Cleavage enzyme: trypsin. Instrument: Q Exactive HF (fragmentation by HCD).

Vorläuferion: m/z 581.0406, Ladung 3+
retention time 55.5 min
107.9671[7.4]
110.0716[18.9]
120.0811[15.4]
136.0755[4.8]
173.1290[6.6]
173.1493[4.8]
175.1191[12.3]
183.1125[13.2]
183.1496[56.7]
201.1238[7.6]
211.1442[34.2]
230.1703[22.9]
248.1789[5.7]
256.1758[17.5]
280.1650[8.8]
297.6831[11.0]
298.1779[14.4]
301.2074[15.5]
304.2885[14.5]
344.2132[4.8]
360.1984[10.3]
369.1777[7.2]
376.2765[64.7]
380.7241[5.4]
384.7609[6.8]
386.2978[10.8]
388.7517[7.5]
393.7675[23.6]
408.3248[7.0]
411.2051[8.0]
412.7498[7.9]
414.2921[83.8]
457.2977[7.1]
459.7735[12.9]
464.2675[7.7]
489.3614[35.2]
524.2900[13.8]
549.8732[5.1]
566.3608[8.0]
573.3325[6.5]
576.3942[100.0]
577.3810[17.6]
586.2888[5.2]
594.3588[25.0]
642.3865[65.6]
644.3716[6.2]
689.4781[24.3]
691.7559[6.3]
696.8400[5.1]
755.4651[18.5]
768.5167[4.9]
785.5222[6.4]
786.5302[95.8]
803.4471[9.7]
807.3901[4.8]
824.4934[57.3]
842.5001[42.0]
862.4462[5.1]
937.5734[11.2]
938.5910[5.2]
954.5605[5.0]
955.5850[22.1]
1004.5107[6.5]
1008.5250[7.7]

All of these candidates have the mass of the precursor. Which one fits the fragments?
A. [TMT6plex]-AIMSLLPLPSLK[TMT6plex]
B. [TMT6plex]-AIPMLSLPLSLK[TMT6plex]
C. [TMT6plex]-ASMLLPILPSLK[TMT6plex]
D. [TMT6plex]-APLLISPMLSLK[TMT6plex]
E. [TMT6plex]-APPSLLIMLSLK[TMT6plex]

The answer is B. Matching b and y ions: 8 for A, 12 for B, 8 for C, 5 for D and 5 for E.

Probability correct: 99%
Fragment annotation:
y1 376.2765
y2 489.3614
y3 576.3942
y4 689.4781
y5 786.5302
y5 2+ 393.7675
b1 301.2074
b2 414.2921
b4 642.3865
b5 755.4651
b6 842.5001
b7 955.5850
y5-H2O 768.5167
y5-H2O 2+ 384.7609
b6-H2O 824.4934
b7-H2O 937.5734
a2 386.2978
int(LS-CO) 173.1290
int(LS-H2O) 183.1125
int(IP-CO) 183.1496
int(LS) 201.1238
int(IP) 211.1442
int(SLP-H2O) 280.1650
int(SLP) 298.1779
intact tag 230.1703